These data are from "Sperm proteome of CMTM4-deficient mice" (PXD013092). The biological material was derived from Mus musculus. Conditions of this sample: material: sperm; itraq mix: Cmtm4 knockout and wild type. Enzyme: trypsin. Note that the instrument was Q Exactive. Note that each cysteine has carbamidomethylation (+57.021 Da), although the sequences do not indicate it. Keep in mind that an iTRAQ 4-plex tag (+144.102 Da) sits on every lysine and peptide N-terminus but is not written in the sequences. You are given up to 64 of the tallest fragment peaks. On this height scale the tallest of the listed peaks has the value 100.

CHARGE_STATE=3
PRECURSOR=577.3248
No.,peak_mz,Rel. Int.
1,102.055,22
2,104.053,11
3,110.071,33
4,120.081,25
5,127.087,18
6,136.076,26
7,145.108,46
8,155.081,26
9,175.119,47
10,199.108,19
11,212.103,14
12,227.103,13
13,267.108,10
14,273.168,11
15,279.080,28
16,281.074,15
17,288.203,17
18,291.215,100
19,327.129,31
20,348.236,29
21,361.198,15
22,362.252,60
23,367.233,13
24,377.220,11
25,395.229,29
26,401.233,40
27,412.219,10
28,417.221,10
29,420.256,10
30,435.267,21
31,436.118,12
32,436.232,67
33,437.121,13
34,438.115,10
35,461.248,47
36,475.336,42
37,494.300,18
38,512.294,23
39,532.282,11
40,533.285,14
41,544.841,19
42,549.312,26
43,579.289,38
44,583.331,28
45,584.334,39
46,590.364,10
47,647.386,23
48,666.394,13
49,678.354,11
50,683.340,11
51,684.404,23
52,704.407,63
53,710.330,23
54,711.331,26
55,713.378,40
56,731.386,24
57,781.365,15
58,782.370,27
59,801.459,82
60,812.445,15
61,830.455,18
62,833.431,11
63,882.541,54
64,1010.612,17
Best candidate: YQPPTVVPGGDLAK
Estimated confidence: probable, 90%
Elemental formula: C74[13C]6H128N18[15N]2O22; Calculated monoisotopic mass: 1728.9654 Da; Mass error: -7.4 ppm; Explained intensity: 46%; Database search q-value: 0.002; Specificity: one end was not made by the enzyme; Order not fixed by the main ion series: Y1-Q2, P4-T5
Annotation: 136.08 [imm(Y)], 145.11 [cleaved tag], 212.10 [int PGG], 291.22 [y1], 327.13 [int PGGD], 362.25 [y2], 395.23 [int PPTV], 401.23 [y7²⁺], 436.23 [b2], 475.34 [y3], 494.30 [int PPTVV], 533.29 [b3], 590.36 [y4], 647.39 [y5], 704.41 [y6], 713.38 [b5-H2O], 731.39 [b5], 801.46 [y7], 812.45 [b6-H2O], 830.46 [b6]